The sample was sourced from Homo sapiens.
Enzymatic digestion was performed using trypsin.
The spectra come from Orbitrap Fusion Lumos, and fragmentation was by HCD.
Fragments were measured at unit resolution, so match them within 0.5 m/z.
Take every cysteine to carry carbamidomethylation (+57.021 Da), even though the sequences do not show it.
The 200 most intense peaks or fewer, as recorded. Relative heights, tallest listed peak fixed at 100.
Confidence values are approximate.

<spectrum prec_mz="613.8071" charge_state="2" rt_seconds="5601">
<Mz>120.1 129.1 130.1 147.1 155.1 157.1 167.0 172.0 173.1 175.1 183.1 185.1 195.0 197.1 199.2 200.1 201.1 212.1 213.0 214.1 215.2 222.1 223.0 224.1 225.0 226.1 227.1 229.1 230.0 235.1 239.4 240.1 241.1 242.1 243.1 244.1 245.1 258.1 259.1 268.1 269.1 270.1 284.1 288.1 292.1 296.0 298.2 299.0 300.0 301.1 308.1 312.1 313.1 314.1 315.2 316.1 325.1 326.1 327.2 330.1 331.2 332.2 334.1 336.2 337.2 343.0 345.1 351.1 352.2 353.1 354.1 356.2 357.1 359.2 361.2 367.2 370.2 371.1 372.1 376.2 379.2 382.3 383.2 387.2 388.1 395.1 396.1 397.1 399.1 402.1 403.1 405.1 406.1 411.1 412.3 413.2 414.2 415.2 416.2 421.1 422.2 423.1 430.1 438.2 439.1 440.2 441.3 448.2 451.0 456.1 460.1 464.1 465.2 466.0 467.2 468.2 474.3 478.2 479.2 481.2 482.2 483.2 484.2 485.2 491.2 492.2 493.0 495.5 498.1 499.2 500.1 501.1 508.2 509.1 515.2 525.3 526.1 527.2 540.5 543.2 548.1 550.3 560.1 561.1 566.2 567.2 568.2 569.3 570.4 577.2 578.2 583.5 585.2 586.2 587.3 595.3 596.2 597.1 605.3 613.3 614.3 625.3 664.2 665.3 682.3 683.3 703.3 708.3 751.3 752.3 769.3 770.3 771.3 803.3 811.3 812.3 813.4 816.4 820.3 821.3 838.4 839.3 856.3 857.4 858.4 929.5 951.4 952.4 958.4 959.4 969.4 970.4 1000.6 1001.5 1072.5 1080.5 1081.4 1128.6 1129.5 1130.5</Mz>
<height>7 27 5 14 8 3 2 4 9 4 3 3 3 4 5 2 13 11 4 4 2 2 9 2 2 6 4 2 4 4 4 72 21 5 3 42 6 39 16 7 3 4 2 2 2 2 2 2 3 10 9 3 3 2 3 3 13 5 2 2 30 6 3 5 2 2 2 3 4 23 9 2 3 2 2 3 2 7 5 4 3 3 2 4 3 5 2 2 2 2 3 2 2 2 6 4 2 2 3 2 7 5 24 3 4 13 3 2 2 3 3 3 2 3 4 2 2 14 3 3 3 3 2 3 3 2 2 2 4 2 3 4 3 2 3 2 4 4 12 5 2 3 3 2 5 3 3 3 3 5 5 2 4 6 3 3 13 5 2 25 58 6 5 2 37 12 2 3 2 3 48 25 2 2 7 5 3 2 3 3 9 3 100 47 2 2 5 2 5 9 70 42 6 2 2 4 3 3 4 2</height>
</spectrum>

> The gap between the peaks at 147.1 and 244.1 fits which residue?
The peaks are 97.0 apart, matching proline (P) with residue mass 97.1.

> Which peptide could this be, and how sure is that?
#1 EQLSSGFFSPK (99%)

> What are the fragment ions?
imm. F at 120.1, y1-H2O+ at 129.1, y1+ at 147.1, y2-H2O+ at 226.1, b2-H2O+ at 240.1, y2+ at 244.1, b2+ at 258.1, y3+ at 331.2, b3-H2O+ at 353.1, b3+ at 371.1, a4+ at 430.1, b4-H2O+ at 440.2, y4+ at 478.2, y4+ isotope at 479.2, y10-H2O++ at 540.5, b6-NH3+ at 585.2, y5+ at 625.3, y6+ at 682.3, y6+ isotope at 683.3, y7-H2O+ at 751.3, y7-NH3+ at 752.3, y7+ at 769.3, y7+ isotope at 770.3, y8-H2O+ at 838.4, y8+ at 856.3, y8+ isotope at 857.4, y9+ at 969.4, y9+ isotope at 970.4

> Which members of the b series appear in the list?
b2 and b3.

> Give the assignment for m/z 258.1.
It is b2+ at m/z 258.1: the first 2 residues (EQ), charge 1+.

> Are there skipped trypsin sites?
None.